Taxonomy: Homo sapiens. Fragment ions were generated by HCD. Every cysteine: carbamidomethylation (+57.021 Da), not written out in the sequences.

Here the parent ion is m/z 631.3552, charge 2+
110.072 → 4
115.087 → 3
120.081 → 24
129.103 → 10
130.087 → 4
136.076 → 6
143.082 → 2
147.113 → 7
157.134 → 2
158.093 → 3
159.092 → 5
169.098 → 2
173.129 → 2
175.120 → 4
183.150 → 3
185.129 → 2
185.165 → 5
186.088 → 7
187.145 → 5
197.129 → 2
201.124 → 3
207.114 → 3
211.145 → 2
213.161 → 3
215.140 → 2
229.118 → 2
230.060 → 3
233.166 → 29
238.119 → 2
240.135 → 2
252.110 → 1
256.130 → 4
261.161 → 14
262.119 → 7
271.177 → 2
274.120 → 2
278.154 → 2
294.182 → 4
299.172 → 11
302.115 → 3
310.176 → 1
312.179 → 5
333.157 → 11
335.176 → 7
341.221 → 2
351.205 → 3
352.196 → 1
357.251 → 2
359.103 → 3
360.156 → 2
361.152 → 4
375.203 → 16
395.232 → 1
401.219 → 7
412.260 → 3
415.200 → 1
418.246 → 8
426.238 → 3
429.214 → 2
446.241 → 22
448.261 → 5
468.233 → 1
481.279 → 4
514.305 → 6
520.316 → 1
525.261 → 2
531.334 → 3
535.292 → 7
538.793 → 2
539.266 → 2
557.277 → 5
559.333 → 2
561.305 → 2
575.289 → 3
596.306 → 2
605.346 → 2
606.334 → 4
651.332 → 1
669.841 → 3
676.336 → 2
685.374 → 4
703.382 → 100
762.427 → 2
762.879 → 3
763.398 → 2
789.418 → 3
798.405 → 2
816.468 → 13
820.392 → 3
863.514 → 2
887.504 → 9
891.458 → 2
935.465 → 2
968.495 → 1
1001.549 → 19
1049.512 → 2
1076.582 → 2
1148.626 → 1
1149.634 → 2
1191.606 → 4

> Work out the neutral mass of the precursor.
From (m/z − 1.00728) × 2 we get 1260.696 Da.

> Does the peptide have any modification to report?
The answer is no.

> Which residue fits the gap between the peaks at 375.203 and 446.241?
Subtraction gives 71.038, which matches the residue mass of alanine (A) (71.037).

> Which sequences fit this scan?
LFNAIPASLGMK
Conf.: 99%
Alternatives: none close

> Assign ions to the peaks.
147.113,y_1+ +K
278.154,y_2+ +M
335.176,y_3+ +G
448.261,y_4+ +L
535.292,y_5+ +S
606.334,y_6+ +A
703.382,y_7+ +P
352.196,y_7++
816.468,y_8+ +I
887.504,y_9+ +A
1001.549,y_10+ +N
1148.626,y_11+ +F
261.161,b_2+ +LF
375.203,b_3+ +N
446.241,b_4+ +A
129.103,y_1-H2O+
130.087,y_1-NH3+
685.374,y_7-H2O+
429.214,b_4-NH3+
233.166,a_2+
418.246,a_4+
157.134,internal-AI-CO
158.093,internal-NA-CO
169.098,internal-PA
173.129,internal-SL-CO
183.150,internal-IP-CO
185.129,internal-AI
186.088,internal-NA
201.124,internal-SL
211.145,internal-IP
238.119,internal-PAS-H2O
256.130,internal-PAS
262.119,internal-FN
299.172,internal-NAI
333.157,internal-FNA
426.238,internal-PASLG
557.277,internal-PASLGM
120.081,imm F
1149.634,y_11+ isotope

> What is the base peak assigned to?
The ion observed at m/z 703.382 is y_7+. It represents the last 7 residues (PASLGMK), charge 1+.

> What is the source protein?
Hydroperoxide isomerase ALOXE3 (ALOXE3, Q9BYJ1), residues 221 to 232.

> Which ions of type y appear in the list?
y1, y2, y3, y4, y5, y6, y7, y8, y9, y10 and y11.